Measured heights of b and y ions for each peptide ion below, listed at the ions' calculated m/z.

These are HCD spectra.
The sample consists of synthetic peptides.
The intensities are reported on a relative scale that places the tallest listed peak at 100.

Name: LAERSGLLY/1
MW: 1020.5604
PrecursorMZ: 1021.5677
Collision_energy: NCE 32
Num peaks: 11
185.128 11 b2+
295.165 13 y2+
314.171 14 b3+
470.272 68 b4+
557.304 17 b5+
614.326 13 b6+
708.404 100 y6+
727.410 28 b7+
837.446 12 y7+
840.494 87 b8+
908.484 6 y8+

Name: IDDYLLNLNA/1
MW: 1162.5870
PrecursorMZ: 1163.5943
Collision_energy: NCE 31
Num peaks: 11
204.098 10 y2+
229.118 6 b2+
317.182 6 y3+
344.145 42 b3+
431.225 3 y4+
507.209 100 b4+
544.309 3 y5+
620.293 52 b5+
733.377 11 b6+
847.420 20 b7+
960.504 15 b8+

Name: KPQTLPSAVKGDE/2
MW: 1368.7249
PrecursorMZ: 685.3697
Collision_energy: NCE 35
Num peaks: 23
148.060 10 y1+
226.155 26 b2+
263.087 5 y2+
320.109 3 y3+
354.214 15 b3+
401.701 3 y8++
448.204 100 y4+
455.261 7 b4+
547.272 16 y5+
554.330 11 b11++
568.345 39 b5+
611.843 18 b12++
618.309 7 y6+
621.322 13 y12++
705.341 5 y7+
752.430 8 b7+
802.394 54 y8+
823.467 38 b8+
915.478 8 y9+
922.536 52 b9+
1016.526 8 y10+
1144.584 3 y11+
1241.637 8 y12+

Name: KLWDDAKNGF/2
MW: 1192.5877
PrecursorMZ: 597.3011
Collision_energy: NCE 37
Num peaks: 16
166.086 80 y1+
223.108 60 y2+
242.186 60 b2+
337.151 30 y3+
428.266 40 b3+
465.246 100 y4+
514.762 10 b9++
536.283 50 y5+
543.293 40 b4+
651.310 30 y6+
658.320 30 b5+
729.357 40 b6+
766.337 40 y7+
857.452 20 b7+
952.416 50 y8+
1065.500 10 y9+

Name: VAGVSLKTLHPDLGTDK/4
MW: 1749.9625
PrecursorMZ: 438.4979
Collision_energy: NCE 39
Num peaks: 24
147.113 50 y1+
171.113 25 b2+
228.134 17 b3+
262.140 32 y2+
363.187 19 y3+
373.190 37 y7++
420.209 41 y4+
435.276 2 b9++
441.719 12 y8++
475.596 4 y13+++
498.261 2 y9++
508.619 2 y14+++
527.626 3 y15+++
533.293 62 y5+
548.785 6 y10++
612.833 18 y11++
648.320 39 y6+
669.375 3 y12++
712.891 8 y13++
745.373 100 y7+
882.432 16 y8+
995.516 7 y9+
1096.563 11 y10+
1224.658 3 y11+

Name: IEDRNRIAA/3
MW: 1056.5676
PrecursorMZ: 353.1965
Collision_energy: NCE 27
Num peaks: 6
161.092 1 y2+
350.714 7 y6++
392.707 2 b6++
408.228 18 y7++
472.749 100 y8++
484.767 1 b8++

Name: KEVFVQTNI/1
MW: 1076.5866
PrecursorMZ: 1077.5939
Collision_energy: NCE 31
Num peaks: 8
258.145 24 b2+
357.213 38 b3+
475.251 23 y4+
504.282 40 b4+
603.350 100 b5+
731.409 43 b6+
832.456 30 b7+
946.499 20 b8+

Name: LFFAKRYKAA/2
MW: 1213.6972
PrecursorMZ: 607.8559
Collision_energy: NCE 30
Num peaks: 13
161.092 2 y2+
261.160 13 b2+
404.245 2 y7++
408.228 4 b3+
477.780 25 y8++
527.813 17 b8++
551.314 16 y9++
563.332 10 b9++
608.352 100 y5+
736.446 6 y6+
807.484 10 y7+
954.552 18 y8+
1101.620 1 y9+

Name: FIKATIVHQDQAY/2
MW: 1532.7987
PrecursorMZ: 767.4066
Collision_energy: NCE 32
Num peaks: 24
182.081 45 y1+
253.118 16 y2+
261.160 35 b2+
389.255 14 b3+
460.292 52 b4+
519.808 7 b9++
561.340 18 b5+
577.322 35 b10++
624.262 10 y5+
637.330 31 y11++
641.351 45 b11++
674.424 14 b6+
676.870 34 b12++
693.872 9 y12++
761.321 100 y6+
773.492 17 b7+
860.390 35 y7+
910.551 21 b8+
973.474 15 y8+
1038.609 9 b9+
1074.521 44 y9+
1145.559 54 y10+
1153.636 10 b10+
1273.654 47 y11+

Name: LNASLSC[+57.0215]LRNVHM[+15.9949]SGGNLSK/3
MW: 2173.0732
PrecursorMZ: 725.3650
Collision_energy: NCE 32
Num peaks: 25
147.113 20 y1+
228.134 100 b2+
234.145 28 y2+
299.171 28 b3+
347.229 3 y3+
386.203 8 b4+
473.724 9 y9++
565.293 3 b10++
575.315 11 y6+
614.827 3 b11++
658.330 8 y12++
662.347 24 y7+
683.356 11 b12++
714.872 3 y13++
794.888 4 y14++
809.382 20 y8+
838.404 55 y15++
857.412 4 b16++
894.946 31 y16++
914.433 15 b17++
938.462 52 y17++
946.441 11 y9+
973.980 65 y18++
1031.002 32 y19++
1228.647 5 b11+

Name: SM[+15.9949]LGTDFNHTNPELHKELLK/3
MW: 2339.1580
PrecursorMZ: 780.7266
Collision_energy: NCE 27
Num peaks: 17
147.113 8 y1+
235.075 70 b2+
348.159 19 b3+
405.180 4 b4+
553.832 11 y9++
617.761 4 b11++
661.377 4 y11++
729.907 3 y12++
767.477 5 y6+
860.462 8 y14++
917.976 17 y15++
968.500 12 y16++
997.010 86 y17++
1053.553 100 y18++
1097.533 6 b19++
1106.657 11 y9+
1220.700 5 y10+

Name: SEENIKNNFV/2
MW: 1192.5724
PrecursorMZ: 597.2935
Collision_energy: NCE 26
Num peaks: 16
118.086 21 y1+
217.082 94 b2+
265.155 31 y2+
346.124 21 b3+
460.167 27 b4+
465.220 28 b8++
493.241 5 y4+
538.754 30 b9++
573.251 41 b5+
621.336 69 y5+
734.420 19 y6+
815.389 12 b7+
848.462 37 y7+
929.432 100 b8+
977.505 52 y8+
1076.501 25 b9+

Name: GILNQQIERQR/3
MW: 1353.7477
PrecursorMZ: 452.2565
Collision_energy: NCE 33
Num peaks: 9
171.113 8 b2+
175.119 6 y1+
303.178 3 y2+
351.206 1 y5++
415.236 3 y6++
459.279 3 y3+
479.265 10 y7++
536.286 51 y8++
592.828 100 y9++

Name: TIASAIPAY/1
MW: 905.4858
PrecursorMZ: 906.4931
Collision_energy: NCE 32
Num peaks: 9
182.081 5 y1+
215.139 48 b2+
253.118 15 y2+
286.176 36 b3+
350.171 100 y3+
373.208 26 b4+
444.245 45 b5+
463.255 12 y4+
557.329 8 b6+